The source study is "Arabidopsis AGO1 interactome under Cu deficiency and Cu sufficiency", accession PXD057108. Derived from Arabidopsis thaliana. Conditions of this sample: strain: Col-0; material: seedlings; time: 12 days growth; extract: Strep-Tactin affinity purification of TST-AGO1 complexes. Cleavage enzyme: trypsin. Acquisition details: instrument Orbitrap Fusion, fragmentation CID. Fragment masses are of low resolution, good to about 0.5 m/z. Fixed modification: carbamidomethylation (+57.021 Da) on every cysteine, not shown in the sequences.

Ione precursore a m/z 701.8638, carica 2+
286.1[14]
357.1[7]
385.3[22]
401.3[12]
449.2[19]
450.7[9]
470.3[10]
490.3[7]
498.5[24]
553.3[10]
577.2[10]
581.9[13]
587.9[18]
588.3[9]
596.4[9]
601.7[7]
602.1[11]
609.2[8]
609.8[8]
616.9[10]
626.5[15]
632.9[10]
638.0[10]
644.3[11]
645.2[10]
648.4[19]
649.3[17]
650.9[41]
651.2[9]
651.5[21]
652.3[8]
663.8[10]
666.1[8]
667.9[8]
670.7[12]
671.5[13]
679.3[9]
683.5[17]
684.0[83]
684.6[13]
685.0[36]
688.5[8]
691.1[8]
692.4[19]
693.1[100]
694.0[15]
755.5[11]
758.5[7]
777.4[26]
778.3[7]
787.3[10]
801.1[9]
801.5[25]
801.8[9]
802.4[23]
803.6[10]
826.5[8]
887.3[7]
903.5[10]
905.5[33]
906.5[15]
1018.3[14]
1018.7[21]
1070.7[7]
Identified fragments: 693.1 parent-H2O++, 905.5 y9, 777.4 y8, 498.5 b5, 385.3 b4, 1018.7 y10, 648.4 y7, 449.2 y5, 906.5 y9 isotope, 626.5 b6, 286.1 b3, 755.5 b7, 577.2 y6, 616.9 y12++, 470.3 a5, 826.5 b8, 609.2 b6-NH3, 357.1 a4, 778.3 y8 isotope, 1070.7 a11
Candidates, best first:
* GLDVIQQ(+0.98)AQSGTGK, high
Mods: deamidation on Q7; Molecular formula: C58H99N17O23; Bonds covered: 8 of 13; Precursor neutral mass: 1401.713 Da